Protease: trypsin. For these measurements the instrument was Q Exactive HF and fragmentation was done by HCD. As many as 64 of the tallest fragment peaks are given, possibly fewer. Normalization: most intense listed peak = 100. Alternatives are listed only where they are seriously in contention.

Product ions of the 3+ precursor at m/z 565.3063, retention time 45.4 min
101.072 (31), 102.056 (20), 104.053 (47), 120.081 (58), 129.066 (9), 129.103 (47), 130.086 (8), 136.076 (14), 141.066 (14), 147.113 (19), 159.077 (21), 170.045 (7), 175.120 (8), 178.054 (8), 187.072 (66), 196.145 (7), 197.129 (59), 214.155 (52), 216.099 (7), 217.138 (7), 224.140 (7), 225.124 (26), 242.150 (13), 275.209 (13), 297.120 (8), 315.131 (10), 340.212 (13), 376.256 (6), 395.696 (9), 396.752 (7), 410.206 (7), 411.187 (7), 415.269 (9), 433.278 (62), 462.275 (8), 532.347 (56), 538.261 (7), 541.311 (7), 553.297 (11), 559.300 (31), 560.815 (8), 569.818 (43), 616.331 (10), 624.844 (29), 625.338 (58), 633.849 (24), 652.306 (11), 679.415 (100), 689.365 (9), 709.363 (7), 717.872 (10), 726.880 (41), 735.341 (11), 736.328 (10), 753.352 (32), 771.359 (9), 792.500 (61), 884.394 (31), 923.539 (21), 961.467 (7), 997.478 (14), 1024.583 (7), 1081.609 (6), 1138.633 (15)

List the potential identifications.
QLGEQGGTMLFVGTKK
Confidence: 99%

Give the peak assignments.
147.11: y1 | 275.21: y2 | 376.26: y3 | 433.28: y4 | 532.35: y5 | 679.42: y6 | 340.21: y6 2+ | 792.50: y7 | 396.75: y7 2+ | 923.54: y8 | 462.28: y8 2+ | 1024.58: y9 | 1081.61: y10 | 541.31: y10 2+ | 1138.63: y11 | 569.82: y11 2+ | 633.85: y12 2+ | 726.88: y14 2+ | 242.15: b2 | 771.36: b8 | 129.10: y1-H2O | 130.09: y1-NH3 | 415.27: y4-H2O | 560.82: y11-H2O 2+ | 624.84: y12-H2O 2+ | 625.34: y12-NH3 2+ | 689.37: y13-H2O 2+ | 717.87: y14-H2O 2+ | 224.14: b2-H2O | 225.12: b2-NH3 | 410.21: b4-H2O | 411.19: b4-NH3 | 538.26: b5-H2O | 652.31: b7-H2O | 753.35: b8-H2O | 884.39: b9-H2O | 997.48: b10-H2O | 101.07: a1 | 214.16: a2 | 559.30: parent-H2O 3+ | 141.07: internal GT-H2O | 159.08: internal GT | 187.07: internal GE | 216.10: internal GGT | 297.12: internal GEQ-H2O | 315.13: internal GEQ | 102.06: imm(E) | 104.05: imm(M) | 120.08: imm(F)

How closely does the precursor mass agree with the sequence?
Since the calculated m/z is 565.3029, the error works out to +6.0 ppm.

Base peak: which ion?
The m/z 679.415 peak is y6, meaning the last 6 residues (FVGTKK), charge 1+.

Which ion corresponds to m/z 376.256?
The m/z 376.256 peak is y3, meaning the last 3 residues (TKK), charge 1+.